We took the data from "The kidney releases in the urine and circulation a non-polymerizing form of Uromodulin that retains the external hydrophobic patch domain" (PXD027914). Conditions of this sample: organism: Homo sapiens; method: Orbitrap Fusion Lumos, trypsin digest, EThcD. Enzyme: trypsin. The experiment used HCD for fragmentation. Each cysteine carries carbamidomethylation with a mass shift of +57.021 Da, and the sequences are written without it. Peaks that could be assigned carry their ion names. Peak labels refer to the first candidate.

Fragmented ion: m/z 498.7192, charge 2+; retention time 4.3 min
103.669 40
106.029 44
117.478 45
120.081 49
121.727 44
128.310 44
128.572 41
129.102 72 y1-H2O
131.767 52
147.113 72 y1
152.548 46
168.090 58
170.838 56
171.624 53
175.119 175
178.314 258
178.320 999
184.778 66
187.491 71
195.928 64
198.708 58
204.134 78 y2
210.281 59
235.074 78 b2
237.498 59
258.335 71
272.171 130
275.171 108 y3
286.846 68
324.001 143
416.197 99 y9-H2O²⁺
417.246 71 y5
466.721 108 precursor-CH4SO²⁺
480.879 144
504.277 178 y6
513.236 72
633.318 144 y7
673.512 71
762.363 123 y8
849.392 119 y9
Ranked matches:
1. M(ox)SEESAAAGK, 95%
Chemical formula: C38H65N11O18S; Monoisotopic mass: 995.4230 Da; Precursor error: +0.9 ppm; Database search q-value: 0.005; Neutral mass: 995.424 Da